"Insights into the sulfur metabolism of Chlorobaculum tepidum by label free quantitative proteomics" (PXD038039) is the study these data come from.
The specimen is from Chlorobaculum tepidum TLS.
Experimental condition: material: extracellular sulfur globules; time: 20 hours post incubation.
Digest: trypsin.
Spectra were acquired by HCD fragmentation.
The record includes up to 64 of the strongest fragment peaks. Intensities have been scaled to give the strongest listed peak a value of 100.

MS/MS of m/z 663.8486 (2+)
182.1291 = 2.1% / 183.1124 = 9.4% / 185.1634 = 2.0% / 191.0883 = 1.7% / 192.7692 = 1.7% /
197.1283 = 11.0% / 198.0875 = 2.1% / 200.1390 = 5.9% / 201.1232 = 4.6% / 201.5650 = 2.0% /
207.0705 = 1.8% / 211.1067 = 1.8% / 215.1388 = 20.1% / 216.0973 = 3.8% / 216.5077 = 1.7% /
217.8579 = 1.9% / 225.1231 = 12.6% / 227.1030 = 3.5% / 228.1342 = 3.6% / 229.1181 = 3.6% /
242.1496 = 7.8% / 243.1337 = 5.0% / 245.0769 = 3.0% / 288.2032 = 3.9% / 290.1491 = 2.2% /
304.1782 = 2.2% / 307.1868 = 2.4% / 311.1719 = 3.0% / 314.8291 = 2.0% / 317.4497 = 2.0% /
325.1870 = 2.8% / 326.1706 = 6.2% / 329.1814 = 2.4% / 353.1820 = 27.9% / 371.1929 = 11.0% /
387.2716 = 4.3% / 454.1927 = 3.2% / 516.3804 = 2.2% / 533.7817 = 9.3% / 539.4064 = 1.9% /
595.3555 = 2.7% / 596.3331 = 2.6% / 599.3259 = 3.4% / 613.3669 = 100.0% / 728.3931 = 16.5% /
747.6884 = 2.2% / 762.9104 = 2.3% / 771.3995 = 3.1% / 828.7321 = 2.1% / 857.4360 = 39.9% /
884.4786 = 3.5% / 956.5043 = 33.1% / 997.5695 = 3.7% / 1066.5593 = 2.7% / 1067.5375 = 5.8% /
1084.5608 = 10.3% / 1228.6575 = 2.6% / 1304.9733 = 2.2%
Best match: ELQVEDPEVIR
Reliability: 0.99
PTMs: none
Calculated mass: 1325.6827 Da
Share of listed intensity explained: 80%
Bond coverage: 8 of 10
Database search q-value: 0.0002
Neutral mass: 1325.683 Da
What each peak is:
182.1291 = 2.1% (?) / 183.1124 = 9.4% (?) / 185.1634 = 2.0% (?) / 191.0883 = 1.7% (?) / 192.7692 = 1.7% (?) /
197.1283 = 11.0% (?) / 198.0875 = 2.1% (?) / 200.1390 = 5.9% (internal-QV-CO) / 201.1232 = 4.6% (internal-VE-CO) / 201.5650 = 2.0% (?) /
207.0705 = 1.8% (?) / 211.1067 = 1.8% (internal-VE-H2O) / 215.1388 = 20.1% (a_2) / 216.0973 = 3.8% (?) / 216.5077 = 1.7% (?) /
217.8579 = 1.9% (?) / 225.1231 = 12.6% (b_2-H2O) / 227.1030 = 3.5% (internal-PE) / 228.1342 = 3.6% (internal-QV) / 229.1181 = 3.6% (internal-VE) /
242.1496 = 7.8% (internal-LQ) / 243.1337 = 5.0% (b_2) / 245.0769 = 3.0% (internal-ED) / 288.2032 = 3.9% (y_2) / 290.1491 = 2.2% (?) /
304.1782 = 2.2% (?) / 307.1868 = 2.4% (y_5 2+) / 311.1719 = 3.0% (?) / 314.8291 = 2.0% (?) / 317.4497 = 2.0% (?) /
325.1870 = 2.8% (?) / 326.1706 = 6.2% (internal-PEV) / 329.1814 = 2.4% (?) / 353.1820 = 27.9% (b_3-H2O) / 371.1929 = 11.0% (b_3) /
387.2716 = 4.3% (y_3) / 454.1927 = 3.2% (?) / 516.3804 = 2.2% (?) / 533.7817 = 9.3% (y_9-H2O 2+) / 539.4064 = 1.9% (?) /
595.3555 = 2.7% (y_5-H2O) / 596.3331 = 2.6% (?) / 599.3259 = 3.4% (y_10 2+) / 613.3669 = 100.0% (y_5) / 728.3931 = 16.5% (y_6) /
747.6884 = 2.2% (?) / 762.9104 = 2.3% (?) / 771.3995 = 3.1% (?) / 828.7321 = 2.1% (?) / 857.4360 = 39.9% (y_7) /
884.4786 = 3.5% (?) / 956.5043 = 33.1% (y_8) / 997.5695 = 3.7% (?) / 1066.5593 = 2.7% (y_9-H2O) / 1067.5375 = 5.8% (y_9-NH3) /
1084.5608 = 10.3% (y_9) / 1228.6575 = 2.6% (?) / 1304.9733 = 2.2% (?)